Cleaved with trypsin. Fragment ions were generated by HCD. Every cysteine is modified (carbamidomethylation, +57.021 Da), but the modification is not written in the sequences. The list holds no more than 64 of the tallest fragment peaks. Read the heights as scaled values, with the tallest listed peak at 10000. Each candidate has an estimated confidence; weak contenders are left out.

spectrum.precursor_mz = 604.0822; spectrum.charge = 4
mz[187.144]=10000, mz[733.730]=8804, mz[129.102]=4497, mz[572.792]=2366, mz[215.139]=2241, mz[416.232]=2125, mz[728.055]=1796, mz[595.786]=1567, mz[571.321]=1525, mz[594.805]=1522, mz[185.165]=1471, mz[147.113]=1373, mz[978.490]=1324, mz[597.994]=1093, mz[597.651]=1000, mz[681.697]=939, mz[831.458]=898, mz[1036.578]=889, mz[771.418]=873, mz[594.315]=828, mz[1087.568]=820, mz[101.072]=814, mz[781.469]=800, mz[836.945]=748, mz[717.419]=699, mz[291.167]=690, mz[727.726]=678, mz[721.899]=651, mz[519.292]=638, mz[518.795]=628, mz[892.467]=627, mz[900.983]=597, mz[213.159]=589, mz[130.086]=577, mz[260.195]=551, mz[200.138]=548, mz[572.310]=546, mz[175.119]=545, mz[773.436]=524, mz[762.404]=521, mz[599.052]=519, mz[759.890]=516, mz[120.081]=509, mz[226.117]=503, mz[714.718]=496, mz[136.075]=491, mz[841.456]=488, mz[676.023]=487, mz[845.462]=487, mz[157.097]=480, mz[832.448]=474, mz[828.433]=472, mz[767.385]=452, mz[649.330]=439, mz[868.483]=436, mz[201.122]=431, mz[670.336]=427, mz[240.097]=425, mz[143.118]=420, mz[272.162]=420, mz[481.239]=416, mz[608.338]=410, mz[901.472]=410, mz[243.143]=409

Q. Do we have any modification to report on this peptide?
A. No, nothing to report.

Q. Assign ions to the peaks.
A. 147.113 is y1; 260.195 is y2; 187.144 is y3 2+; 717.419 is y6; 845.462 is y7; 1087.568 is y9; 608.338 is y10 2+; 721.899 is y12 2+; 836.945 is y14 2+; 900.983 is y15 2+; 681.697 is y17 3+; 714.718 is y18 3+; 733.730 is y19 3+; 771.418 is y20 3+; 215.139 is b2; 272.162 is b3; 129.102 is y1-H2O; 130.086 is y1-NH3; 828.433 is y7-NH3; 892.467 is y15-NH3 2+; 157.097 is internal-GV; 243.143 is internal-NK; 101.072 is Imm-Q

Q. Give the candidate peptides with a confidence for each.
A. TLGVNKQTENLKNQQTENLLK, high

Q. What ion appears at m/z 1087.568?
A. m/z 1087.568 is assigned as y9, that is, the last 9 residues (NQQTENLLK), charge 1+.

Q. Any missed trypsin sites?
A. Total missed: 2 (after K6 and K12).